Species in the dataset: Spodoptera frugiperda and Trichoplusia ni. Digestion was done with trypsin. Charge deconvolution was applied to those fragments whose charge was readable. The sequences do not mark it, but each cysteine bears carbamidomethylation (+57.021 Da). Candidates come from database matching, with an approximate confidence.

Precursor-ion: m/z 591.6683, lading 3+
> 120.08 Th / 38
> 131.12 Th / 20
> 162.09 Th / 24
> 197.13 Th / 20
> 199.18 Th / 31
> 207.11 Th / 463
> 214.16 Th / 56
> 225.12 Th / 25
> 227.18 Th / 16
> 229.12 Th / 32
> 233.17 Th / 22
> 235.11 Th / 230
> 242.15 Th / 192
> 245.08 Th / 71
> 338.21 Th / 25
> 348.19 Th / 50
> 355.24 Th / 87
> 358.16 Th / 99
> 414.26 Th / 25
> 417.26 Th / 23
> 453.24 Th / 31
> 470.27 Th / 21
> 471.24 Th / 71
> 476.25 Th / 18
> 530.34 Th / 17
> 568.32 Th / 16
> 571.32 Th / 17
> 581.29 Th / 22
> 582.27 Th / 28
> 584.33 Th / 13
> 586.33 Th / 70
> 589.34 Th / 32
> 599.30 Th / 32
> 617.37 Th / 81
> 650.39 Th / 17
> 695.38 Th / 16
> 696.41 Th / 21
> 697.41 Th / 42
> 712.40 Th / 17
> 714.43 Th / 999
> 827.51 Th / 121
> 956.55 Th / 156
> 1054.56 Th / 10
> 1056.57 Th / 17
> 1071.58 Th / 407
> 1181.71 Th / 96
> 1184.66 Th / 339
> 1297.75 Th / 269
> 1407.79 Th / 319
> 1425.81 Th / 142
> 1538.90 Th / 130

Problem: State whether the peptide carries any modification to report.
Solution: None to report.

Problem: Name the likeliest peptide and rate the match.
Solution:
1. SFIQLIDELPSLNRK: 0.99

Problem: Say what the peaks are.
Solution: F immonium 120.08, int. LI-CO 199.18, a2 207.11, int. IQ-CO 214.16, int. LI 227.18, int. ID 229.12, b2 235.11, int. IQ 242.15, int. DE 245.08, b3 348.19, int. IQL 355.24, int. IDE 358.16, y7(2+) 414.26, y3 417.26, y8-NH3(2+) 470.27, int. LIDE 471.24, b4 476.25, y4 530.34, int. PSLNR 568.32, b5-H2O 571.32, b5 589.34, y5 617.37, y6-H2O 696.41, y6-NH3 697.41, y6 714.43, y7 827.51, y8 956.55, y9-NH3 1054.56, y9 1071.58, y10 1184.66, y11 1297.75, y12-H2O 1407.79, y12 1425.81, y13 1538.90